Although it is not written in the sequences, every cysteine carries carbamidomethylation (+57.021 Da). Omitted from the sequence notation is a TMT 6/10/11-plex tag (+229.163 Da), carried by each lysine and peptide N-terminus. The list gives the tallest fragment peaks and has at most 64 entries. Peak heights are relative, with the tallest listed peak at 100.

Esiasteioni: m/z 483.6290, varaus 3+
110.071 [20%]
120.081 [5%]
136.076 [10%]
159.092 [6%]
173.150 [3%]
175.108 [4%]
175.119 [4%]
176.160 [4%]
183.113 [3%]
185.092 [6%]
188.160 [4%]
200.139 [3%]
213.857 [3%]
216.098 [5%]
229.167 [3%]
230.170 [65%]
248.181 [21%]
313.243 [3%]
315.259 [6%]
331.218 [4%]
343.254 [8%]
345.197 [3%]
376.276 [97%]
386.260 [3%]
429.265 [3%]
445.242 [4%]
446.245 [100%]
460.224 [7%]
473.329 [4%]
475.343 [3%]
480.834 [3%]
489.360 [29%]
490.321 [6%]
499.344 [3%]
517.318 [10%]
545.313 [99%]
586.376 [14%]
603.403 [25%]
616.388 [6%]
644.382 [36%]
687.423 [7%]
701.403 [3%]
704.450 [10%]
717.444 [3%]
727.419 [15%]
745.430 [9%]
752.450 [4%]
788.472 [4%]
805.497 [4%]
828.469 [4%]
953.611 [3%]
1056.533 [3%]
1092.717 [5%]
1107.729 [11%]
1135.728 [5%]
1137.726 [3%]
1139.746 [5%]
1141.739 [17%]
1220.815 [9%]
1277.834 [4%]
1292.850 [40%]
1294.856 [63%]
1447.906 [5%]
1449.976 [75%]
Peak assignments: int SGA = 216.098; whole tag = 230.170; b1 = 345.197; y1 = 376.276; y2 = 489.360; a4 = 616.388; b4 = 644.382; y5-NH3 = 687.423; y5 = 704.450; b5-H2O = 727.419; b5 = 745.430; y6-NH3 = 788.472; y6 = 805.497
Hits:
  DVSLTSGAIK (0.70)

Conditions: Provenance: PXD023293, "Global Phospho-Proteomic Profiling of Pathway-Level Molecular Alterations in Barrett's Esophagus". Species of origin: Homo sapiens. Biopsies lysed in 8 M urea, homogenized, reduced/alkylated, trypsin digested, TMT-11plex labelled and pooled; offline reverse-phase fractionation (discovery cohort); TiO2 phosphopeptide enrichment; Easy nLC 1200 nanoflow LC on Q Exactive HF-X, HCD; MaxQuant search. Sample details: material: esophageal biopsy; multiplexed: Barrett's esophagus, paired adjacent normal and non-Barrett's control biopsies. Digestion: trypsin. MS instrument: Q Exactive HF-X. Multiply charged fragments may be listed at their singly charged m/z, since the data were charge-deconvoluted.